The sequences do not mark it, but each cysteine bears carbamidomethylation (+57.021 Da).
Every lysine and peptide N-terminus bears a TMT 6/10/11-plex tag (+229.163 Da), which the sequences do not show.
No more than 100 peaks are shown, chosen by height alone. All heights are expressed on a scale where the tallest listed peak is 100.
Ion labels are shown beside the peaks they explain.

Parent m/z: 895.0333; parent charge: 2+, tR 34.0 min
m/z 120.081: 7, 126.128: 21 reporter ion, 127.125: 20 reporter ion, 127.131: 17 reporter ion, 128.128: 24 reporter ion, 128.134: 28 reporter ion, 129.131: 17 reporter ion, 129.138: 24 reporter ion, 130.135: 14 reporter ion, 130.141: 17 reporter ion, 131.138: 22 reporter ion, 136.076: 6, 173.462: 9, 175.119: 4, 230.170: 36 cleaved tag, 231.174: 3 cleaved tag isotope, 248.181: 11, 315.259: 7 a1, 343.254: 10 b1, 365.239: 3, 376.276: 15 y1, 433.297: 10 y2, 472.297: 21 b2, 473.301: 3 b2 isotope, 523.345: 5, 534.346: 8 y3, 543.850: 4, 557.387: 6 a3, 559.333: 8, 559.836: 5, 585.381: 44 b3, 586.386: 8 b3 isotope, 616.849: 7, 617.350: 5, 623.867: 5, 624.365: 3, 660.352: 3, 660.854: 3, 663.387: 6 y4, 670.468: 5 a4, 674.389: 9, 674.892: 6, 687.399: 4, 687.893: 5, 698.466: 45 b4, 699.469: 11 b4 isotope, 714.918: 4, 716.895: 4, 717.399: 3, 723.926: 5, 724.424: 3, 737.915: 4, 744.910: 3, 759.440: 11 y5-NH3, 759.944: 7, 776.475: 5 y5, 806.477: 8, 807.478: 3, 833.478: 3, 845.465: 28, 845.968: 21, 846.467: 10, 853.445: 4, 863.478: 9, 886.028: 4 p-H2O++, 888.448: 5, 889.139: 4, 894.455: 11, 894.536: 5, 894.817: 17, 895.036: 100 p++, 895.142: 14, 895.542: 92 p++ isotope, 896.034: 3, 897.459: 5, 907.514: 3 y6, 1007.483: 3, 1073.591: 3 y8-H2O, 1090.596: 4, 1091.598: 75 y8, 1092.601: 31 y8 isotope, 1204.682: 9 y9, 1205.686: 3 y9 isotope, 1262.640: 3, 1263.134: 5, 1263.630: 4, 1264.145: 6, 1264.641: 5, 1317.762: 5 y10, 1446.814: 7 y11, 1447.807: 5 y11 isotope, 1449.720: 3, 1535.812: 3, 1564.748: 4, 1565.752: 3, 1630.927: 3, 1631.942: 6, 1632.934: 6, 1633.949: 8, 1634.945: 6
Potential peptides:
- IELIPSMLETGK (99%)
Modifications: only the fixed ones; Molecular formula: C75[13C]8H143N15[15N]2O23S; Explained intensity: 68%; Cleavages seen: 10 of 11; Protein match: Very large A-kinase anchor protein (CRYBG3, Q68DQ2); Organism: Homo sapiens; Measured neutral mass: 1788.052 Da; Order taken from the database: P5-S6

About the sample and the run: Material from Homo sapiens was analysed. Conditions of this sample: material: sperm from semen; clinical group: normal. Peptides were produced with trypsin as the protease. For these measurements the instrument was Orbitrap Fusion and fragmentation was done by HCD.